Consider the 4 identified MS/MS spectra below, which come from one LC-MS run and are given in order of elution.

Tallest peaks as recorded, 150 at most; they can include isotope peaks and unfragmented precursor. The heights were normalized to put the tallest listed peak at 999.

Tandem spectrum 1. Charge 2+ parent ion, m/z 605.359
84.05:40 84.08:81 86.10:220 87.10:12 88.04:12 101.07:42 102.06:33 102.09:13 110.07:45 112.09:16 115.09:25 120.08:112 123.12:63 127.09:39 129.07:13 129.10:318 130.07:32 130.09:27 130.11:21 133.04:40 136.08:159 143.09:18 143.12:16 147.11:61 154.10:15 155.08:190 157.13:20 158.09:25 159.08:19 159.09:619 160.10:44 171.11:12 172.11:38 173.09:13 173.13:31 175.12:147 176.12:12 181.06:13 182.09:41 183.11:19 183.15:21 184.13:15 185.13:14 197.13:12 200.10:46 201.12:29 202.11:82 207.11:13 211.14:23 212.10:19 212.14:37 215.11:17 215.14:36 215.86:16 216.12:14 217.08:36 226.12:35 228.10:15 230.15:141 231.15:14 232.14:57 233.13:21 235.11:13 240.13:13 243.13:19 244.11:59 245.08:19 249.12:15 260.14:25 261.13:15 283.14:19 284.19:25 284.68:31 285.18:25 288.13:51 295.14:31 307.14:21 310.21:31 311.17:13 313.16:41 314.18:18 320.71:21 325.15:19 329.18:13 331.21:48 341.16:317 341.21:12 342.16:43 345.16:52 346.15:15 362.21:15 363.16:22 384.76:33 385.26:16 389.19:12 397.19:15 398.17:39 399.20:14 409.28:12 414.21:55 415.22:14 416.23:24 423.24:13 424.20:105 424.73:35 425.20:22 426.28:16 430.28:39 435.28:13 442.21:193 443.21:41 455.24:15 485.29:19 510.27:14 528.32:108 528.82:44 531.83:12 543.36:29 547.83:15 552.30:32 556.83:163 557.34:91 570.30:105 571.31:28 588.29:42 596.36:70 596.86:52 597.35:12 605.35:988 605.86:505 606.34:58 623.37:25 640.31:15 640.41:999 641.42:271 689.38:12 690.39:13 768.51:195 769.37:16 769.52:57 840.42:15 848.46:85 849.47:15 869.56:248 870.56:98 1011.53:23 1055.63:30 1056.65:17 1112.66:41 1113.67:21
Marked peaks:
imm K-NH3	84.08
imm L/I	86.10
imm L/I iso1	87.10
imm R-NH3	112.09
a(2)	127.09
b(2)	155.08
y(1)-NH3	158.09
imm W	159.09
imm W iso1	160.10
y(1)	175.12
y(1) iso1	176.12
int. PI-CO	183.15
int. PI	211.14
int. TK-H2O	212.14
y(2)-NH3	215.11
int. TK	230.15
int. TK iso1	231.15
y(2)	232.14
int. GW	244.11
int. WT-CO	260.14
int. WT	288.13
int. PIV	310.21
y(3)-NH3	314.18
y(6)^2+	320.71
y(3)	331.21
b(3)	341.16
b(3) iso1	342.16
int. GWT	345.16
y(7)^2+	384.76
y(7)^2+ iso1	385.26
int. PIVV	409.28
a(4)	414.21
a(4) iso1	415.22
b(4)-H2O	424.20
b(4)-H2O iso1	425.20
y(8)-H2O^2+	426.28
y(4)	430.28
y(8)^2+	435.28
b(4)	442.21
b(4) iso1	443.21
y(9)^2+	528.32
y(9)^2+ iso1	528.82
y(5)	543.36
y(10)-H2O^2+	547.83
b(5)-H2O	552.30
y(10)^2+	556.83
y(10)^2+ iso1	557.34
b(5)	570.30
b(5) iso1	571.31
parent-H2O^2+	596.36
parent-H2O^2+ iso1	596.86
y(6)	640.41
y(6) iso1	641.42
y(7)	768.51
y(7) iso1	769.52
y(8)	869.56
y(8) iso1	870.56
y(9)	1055.63
y(10)	1112.66
y(10) iso1	1113.67
Shortlist:
  PGWTKPIVVGR (0.99)
Modifications: none | Elemental formula: C57H92N16O13 | Bond coverage: 10 of 10 | Peptide ends: one end was not made by the enzyme | Stretches of unproven order: none

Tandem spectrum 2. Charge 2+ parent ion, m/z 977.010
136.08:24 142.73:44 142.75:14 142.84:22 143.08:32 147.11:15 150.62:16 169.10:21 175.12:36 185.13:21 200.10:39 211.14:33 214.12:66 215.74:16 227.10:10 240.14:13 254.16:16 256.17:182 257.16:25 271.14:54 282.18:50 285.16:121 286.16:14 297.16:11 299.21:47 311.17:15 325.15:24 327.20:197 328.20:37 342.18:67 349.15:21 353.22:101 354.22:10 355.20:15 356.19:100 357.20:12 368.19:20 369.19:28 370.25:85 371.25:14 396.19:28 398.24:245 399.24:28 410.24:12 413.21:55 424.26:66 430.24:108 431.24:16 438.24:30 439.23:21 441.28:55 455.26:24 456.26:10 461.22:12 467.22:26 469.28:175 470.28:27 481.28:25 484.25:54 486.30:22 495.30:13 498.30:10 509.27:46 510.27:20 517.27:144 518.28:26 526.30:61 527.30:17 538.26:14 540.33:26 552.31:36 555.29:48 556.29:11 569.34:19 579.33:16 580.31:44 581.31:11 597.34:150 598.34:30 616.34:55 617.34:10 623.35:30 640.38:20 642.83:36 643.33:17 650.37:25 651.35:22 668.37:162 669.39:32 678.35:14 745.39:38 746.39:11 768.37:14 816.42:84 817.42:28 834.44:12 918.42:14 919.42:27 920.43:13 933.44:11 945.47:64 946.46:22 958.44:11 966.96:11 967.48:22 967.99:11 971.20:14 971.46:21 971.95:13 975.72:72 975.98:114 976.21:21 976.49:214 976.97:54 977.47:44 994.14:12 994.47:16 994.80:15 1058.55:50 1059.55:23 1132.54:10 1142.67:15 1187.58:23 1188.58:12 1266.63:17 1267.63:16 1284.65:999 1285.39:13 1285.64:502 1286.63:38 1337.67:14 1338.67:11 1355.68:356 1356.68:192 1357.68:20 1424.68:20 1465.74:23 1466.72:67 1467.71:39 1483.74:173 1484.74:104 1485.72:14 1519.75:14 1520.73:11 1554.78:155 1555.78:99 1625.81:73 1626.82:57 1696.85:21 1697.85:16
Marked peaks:
b(2)	143.08
int. AP	169.10
y(1)	175.12
int. AL	185.13
int. AQ	200.10
int. AAA	214.12
int. PE	227.10
b(3)	256.17
int. AAQ	271.14
int. QAP	297.16
a(4)	299.21
b(4)	327.20
b(4) iso1	328.20
int. AAAQ	342.18
int. AQAP	368.19
a(5)	370.25
a(5) iso1	371.25
b(5)	398.24
b(5) iso1	399.24
y(4)-NH3	413.21
y(4)	430.24
y(4) iso1	431.24
a(6)	441.28
b(6)	469.28
b(6) iso1	470.28
y(5)	517.27
y(5) iso1	518.28
a(7)	569.34
b(7)-H2O	579.33
b(7)-NH3	580.31
b(7)-NH3 iso1	581.31
b(7)	597.34
b(7) iso1	598.34
y(6)	616.34
y(6) iso1	617.34
a(8)	640.38
y(12)^2+	642.83
y(12)^2+ iso1	643.33
b(8)-H2O	650.37
b(8)	668.37
y(13)^2+	678.35
y(7)	745.39
y(7) iso1	746.39
y(8)	816.42
y(8) iso1	817.42
y(9)	945.47
y(10)	1058.55
y(10) iso1	1059.55
y(11)	1187.58
y(11) iso1	1188.58
y(12)-H2O	1266.63
y(12)-H2O iso1	1267.63
y(12)	1284.65
y(12) iso1	1285.64
y(13)-H2O	1337.67
y(13)-H2O iso1	1338.67
y(13)	1355.68
y(13) iso1	1356.68
y(13) iso2	1357.68
y(14)-H2O	1465.74
y(14)-NH3	1466.72
y(14)-NH3 iso1	1467.71
y(14)	1483.74
y(14) iso1	1484.74
y(15)	1554.78
y(15) iso1	1555.78
y(16)	1625.81
y(16) iso1	1626.82
y(17)	1696.85
y(17) iso1	1697.85
Shortlist:
  AALAAAQAPELEAEVSPTGR via the M+1 peak (0.99)
Modifications: none | Elemental formula: C83H138N24O30 | Bond coverage: 16 of 19 | Stretches of unproven order: P17-G19

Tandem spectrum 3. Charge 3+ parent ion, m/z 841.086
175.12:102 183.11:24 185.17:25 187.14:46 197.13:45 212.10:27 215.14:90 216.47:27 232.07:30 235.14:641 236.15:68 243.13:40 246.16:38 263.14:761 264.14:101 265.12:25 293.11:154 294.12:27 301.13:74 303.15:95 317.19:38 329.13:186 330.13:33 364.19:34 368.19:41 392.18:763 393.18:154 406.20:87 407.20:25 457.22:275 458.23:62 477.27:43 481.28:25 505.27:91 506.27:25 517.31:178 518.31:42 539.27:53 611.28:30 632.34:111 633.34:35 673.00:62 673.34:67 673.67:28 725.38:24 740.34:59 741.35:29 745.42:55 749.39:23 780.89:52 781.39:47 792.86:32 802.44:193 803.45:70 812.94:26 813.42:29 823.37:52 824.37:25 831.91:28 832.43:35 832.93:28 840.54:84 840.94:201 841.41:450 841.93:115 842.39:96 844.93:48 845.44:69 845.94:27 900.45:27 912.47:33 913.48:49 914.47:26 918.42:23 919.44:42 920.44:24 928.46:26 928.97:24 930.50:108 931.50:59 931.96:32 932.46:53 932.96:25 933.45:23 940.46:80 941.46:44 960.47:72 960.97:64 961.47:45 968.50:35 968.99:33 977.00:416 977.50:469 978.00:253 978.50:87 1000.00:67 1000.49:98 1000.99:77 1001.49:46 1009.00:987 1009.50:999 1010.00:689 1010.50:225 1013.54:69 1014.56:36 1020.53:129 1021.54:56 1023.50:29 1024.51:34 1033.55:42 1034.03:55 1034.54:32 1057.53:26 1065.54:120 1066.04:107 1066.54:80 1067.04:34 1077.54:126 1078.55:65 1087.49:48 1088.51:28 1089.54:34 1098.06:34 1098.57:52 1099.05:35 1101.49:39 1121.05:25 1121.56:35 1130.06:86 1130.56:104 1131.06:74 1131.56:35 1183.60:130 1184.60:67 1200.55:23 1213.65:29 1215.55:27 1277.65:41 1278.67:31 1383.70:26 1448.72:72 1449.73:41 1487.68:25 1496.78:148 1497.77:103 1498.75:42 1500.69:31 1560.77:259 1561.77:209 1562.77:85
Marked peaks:
y(1)	175.12
int. EL-CO	215.14
int. GC(+71.04)	232.07
a(2)	235.14
a(2) iso1	236.15
int. EL	243.13
y(2)	246.16
b(2)	263.14
b(2) iso1	264.14
int. YE-CO	265.12
int. YE	293.11
int. YE iso1	294.12
int. C(+71.04)K	303.15
y(3)	317.19
int. PGC(+71.04)	329.13
int. PGC(+71.04) iso1	330.13
a(3)	364.19
b(3)	392.18
b(3) iso1	393.18
int. YEL	406.20
int. YEL iso1	407.20
int. PGC(+71.04)K	457.22
int. PGC(+71.04)K iso1	458.23
a(4)	477.27
b(4)	505.27
b(4) iso1	506.27
y(5)	517.31
y(5) iso1	518.31
y(10)^2+	539.27
y(6)	632.34
y(6) iso1	633.34
y(7)	745.42
y(15)^2+	780.89
y(15)^2+ iso1	781.39
y(8)	802.44
y(8) iso1	803.45
y(16)-CH4SO^2+	812.94
y(16)^2+	844.93
y(9)-NH3	913.48
y(9)	930.50
y(17)^2+	931.96
y(17)^2+ iso1	932.46
y(17)^2+ iso2	932.96
y(18)^2+	960.47
y(18)^2+ iso1	960.97
y(18)^2+ iso2	961.47
y(19)-CH4SO^2+	977.00
y(19)-CH4SO^2+ iso1	977.50
y(19)-CH4SO^2+ iso2	978.00
y(19)-CH4SO^2+ iso3	978.50
y(19)-H2O^2+	1000.00
y(19)-NH3^2+	1000.49
y(19)-NH3^2+ iso1	1000.99
y(19)-NH3^2+ iso2	1001.49
y(19)^2+	1009.00
y(19)^2+ iso1	1009.50
y(19)^2+ iso2	1010.00
y(19)^2+ iso3	1010.50
y(10)-CH4SO	1013.54
y(20)-CH4SO^2+	1033.55
y(20)^2+	1065.54
y(20)^2+ iso1	1066.04
y(20)^2+ iso2	1066.54
y(20)^2+ iso3	1067.04
y(10)	1077.54
y(10) iso1	1078.55
y(21)-CH4SO^2+	1098.06
y(21)-CH4SO^2+ iso1	1098.57
y(21)-H2O^2+	1121.05
y(21)^2+	1130.06
y(21)^2+ iso1	1130.56
y(21)^2+ iso2	1131.06
y(21)^2+ iso3	1131.56
y(12)-CH4SO	1213.65
y(12)	1277.65
y(15)-CH4SO	1496.78
y(15)-CH4SO iso1	1497.77
y(15)	1560.77
y(15) iso1	1561.77
y(15) iso2	1562.77
Shortlist:
  VYELPGC(+71.04)KPGETVM(+15.99)QGLDSLAAR (0.90)
Modifications: propionamide on C7 and oxidation on M14 | Elemental formula: C108H177N29O36S2 | Bond coverage: 17 of 22 | Stretches of unproven order: V1-Y2, P9-E11, T12-V13, S19-L20

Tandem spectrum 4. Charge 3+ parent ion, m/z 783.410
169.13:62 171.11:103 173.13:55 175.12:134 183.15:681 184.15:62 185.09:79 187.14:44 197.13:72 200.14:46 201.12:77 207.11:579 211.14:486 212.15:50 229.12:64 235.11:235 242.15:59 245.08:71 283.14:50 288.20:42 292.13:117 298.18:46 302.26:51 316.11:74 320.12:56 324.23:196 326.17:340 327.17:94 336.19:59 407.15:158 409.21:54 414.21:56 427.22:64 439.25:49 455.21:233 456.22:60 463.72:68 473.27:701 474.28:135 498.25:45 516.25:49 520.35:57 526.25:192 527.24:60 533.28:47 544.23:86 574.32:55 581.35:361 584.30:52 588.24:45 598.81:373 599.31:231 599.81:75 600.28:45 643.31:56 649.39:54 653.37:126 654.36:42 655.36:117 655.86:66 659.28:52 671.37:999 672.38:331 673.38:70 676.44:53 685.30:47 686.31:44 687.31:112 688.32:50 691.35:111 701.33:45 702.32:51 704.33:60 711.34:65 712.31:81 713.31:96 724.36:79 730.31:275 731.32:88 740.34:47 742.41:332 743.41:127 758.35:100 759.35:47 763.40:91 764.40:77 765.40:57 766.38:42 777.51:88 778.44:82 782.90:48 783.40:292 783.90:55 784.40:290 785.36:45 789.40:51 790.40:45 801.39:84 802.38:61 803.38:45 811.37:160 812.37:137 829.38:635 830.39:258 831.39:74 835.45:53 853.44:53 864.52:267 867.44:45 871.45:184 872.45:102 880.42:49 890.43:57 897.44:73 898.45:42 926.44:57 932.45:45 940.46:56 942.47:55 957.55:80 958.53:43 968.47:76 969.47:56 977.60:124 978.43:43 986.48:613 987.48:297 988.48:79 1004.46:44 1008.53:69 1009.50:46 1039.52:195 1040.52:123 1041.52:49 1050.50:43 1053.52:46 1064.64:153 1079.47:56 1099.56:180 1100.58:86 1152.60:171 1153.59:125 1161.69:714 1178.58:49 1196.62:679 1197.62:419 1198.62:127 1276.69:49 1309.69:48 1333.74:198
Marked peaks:
int. VP-CO	169.13
int. PI-CO	183.15
int. PI-CO iso1	184.15
int. VP	197.13
y(2)-H2O	200.14
y(2)-NH3	201.12
int. PI	211.14
int. PI iso1	212.15
int. ID	229.12
int. DE	245.08
int. DEA	316.11
int. PIL	324.23
int. PID	326.17
int. PGTA	327.17
y(7)^2+	336.19
int. QWV	414.21
int. LPID	439.25
y(5)	473.27
y(5) iso1	474.28
int. PIDEA	526.25
b(6)	544.23
y(6)	574.32
y(12)^2+	598.81
y(12)^2+ iso1	599.31
y(12)^2+ iso2	599.81
int. PILPID	649.39
y(13)^2+	655.36
y(13)^2+ iso1	655.86
y(7)	671.37
y(7) iso1	672.38
y(7) iso2	673.38
a(7)	702.32
b(7)-H2O	712.31
b(7)	730.31
b(7) iso1	731.32
y(8)	742.41
y(8) iso1	743.41
a(8)	801.39
b(8)-H2O	811.37
b(8)-H2O iso1	812.37
b(8)	829.38
b(8) iso1	830.39
b(8) iso2	831.39
y(9)-H2O	853.44
y(9)	871.45
y(9) iso1	872.45
b(9)	926.44
y(10)-H2O	968.47
y(10)-H2O iso1	969.47
y(10)	986.48
y(10) iso1	987.48
y(10) iso2	988.48
b(10)	1039.52
b(10) iso1	1040.52
b(10) iso2	1041.52
y(11)	1099.56
b(11)	1152.60
y(12)	1196.62
y(12) iso1	1197.62
y(12) iso2	1198.62
y(13)	1309.69
Shortlist:
  AASGEQWVPILPIDEAPTPGTAK (0.99)
Modifications: none | Elemental formula: C106H166N26O34 | Bond coverage: 13 of 22 | Peptide ends: one end was not made by the enzyme | Stretches of unproven order: A1-Q6, P19-K23

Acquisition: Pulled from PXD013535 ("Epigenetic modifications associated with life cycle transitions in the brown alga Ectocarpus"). organism=Ectocarpus siliculosus. Conditions of this sample: strain: Ec32; material: histones from isolated nuclei; extract: acid-extracted histones, SDS-PAGE gel band, protease digest. The digesting enzyme was trypsin. The peptide ions were fragmented by HCD; the mass spectrometer was Q Exactive HF-X.